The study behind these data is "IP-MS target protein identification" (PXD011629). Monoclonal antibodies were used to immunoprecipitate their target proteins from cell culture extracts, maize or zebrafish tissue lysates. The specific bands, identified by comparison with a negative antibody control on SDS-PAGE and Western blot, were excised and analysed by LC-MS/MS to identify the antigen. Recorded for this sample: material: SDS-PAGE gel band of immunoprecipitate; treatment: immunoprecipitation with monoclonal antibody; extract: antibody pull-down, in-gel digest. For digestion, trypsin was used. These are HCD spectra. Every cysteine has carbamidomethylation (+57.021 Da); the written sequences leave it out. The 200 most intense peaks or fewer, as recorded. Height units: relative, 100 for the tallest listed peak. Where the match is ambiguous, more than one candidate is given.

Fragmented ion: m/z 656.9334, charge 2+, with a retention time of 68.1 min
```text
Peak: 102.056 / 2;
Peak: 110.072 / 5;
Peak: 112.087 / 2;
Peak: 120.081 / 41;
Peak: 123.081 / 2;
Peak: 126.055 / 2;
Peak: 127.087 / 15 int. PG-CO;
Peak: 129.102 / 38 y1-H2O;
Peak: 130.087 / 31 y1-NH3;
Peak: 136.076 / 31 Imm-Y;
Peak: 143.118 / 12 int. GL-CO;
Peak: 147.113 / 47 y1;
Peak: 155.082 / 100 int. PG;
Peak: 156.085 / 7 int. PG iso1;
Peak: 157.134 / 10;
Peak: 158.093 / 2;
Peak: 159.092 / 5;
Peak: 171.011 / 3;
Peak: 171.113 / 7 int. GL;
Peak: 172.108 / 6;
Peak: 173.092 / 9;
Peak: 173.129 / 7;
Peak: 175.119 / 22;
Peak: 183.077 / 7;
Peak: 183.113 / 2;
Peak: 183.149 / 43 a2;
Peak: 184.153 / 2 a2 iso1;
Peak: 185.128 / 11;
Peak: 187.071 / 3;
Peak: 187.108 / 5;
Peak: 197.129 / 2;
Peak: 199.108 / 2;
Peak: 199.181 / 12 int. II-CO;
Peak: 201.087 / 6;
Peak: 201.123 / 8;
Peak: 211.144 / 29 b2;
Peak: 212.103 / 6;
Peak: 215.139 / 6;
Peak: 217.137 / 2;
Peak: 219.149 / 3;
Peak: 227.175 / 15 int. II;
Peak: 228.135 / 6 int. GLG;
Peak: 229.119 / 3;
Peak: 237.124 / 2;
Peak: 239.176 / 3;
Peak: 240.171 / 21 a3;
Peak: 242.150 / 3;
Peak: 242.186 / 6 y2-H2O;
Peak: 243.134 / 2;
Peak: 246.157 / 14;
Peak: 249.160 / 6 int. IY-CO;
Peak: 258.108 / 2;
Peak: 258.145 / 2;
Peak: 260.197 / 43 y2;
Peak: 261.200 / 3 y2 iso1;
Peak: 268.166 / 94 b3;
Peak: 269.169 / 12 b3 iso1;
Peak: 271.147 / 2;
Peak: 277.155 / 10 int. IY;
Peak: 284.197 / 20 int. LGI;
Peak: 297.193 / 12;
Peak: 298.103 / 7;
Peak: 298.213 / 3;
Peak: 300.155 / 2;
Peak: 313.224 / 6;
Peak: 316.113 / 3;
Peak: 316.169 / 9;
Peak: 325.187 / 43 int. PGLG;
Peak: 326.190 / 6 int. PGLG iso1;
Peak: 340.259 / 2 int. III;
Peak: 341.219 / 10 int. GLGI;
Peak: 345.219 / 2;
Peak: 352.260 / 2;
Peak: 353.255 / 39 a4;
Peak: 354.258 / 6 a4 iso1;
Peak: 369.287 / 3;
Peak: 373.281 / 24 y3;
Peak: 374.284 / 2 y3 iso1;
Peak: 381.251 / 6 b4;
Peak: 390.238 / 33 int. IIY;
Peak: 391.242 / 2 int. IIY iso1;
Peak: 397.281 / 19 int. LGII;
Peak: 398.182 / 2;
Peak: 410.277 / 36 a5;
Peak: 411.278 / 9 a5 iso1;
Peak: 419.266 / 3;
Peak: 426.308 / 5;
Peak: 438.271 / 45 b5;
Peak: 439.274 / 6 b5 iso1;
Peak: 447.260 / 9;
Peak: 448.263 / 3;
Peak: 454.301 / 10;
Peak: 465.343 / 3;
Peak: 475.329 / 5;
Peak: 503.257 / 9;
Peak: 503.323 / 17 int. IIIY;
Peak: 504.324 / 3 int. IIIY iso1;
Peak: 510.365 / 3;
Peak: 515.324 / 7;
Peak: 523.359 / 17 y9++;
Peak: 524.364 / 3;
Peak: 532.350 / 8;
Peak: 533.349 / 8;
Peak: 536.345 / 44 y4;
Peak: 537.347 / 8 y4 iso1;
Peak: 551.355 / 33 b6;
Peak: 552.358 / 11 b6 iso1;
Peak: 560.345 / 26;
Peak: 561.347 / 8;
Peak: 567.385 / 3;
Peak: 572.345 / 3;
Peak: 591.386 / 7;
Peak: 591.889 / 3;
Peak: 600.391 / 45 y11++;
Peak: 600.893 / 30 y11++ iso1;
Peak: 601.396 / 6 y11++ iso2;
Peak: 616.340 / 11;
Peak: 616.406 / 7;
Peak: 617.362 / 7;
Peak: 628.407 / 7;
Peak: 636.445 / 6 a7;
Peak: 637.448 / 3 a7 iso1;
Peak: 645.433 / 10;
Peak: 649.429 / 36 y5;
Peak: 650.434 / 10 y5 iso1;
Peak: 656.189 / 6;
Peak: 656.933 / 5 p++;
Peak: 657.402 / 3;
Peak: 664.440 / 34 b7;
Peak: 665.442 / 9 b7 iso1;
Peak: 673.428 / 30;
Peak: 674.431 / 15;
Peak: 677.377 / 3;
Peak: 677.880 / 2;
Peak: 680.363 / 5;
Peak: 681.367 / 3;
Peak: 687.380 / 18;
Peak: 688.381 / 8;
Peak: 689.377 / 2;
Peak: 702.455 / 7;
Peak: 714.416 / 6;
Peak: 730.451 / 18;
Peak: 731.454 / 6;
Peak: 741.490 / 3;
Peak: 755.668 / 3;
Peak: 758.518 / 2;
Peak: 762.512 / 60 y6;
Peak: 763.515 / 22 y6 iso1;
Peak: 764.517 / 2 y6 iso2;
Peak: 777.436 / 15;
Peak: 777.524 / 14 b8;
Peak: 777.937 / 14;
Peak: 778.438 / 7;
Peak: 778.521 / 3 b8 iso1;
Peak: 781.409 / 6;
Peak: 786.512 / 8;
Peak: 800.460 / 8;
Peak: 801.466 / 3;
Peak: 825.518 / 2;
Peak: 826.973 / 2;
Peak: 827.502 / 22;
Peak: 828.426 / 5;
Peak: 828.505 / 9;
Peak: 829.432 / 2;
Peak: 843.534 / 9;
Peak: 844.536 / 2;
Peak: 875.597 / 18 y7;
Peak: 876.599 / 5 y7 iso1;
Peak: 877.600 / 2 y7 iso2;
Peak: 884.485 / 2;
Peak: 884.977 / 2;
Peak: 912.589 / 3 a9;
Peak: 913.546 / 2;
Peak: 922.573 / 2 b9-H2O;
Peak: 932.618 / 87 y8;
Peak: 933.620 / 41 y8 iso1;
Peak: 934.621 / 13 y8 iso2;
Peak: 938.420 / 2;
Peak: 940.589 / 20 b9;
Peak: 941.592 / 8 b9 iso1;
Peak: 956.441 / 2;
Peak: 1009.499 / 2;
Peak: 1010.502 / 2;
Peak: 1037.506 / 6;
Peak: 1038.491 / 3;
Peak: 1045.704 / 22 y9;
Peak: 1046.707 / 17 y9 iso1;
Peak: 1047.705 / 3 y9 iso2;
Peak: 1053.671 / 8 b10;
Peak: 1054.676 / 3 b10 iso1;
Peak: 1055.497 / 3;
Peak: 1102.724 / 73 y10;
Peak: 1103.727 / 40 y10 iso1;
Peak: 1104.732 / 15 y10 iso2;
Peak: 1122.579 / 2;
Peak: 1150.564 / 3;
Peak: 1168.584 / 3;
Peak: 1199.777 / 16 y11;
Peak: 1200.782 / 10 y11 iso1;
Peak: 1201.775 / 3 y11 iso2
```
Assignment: LPGLGIIIYLLK (confidence 99%)
Mods: none
Elemental formula: C66H113N13O14
Calculated monoisotopic mass: 1311.8530 Da
Mass error: -0.6 ppm
Share of listed intensity explained: 70%
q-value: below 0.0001
Protein's organism: Homo sapiens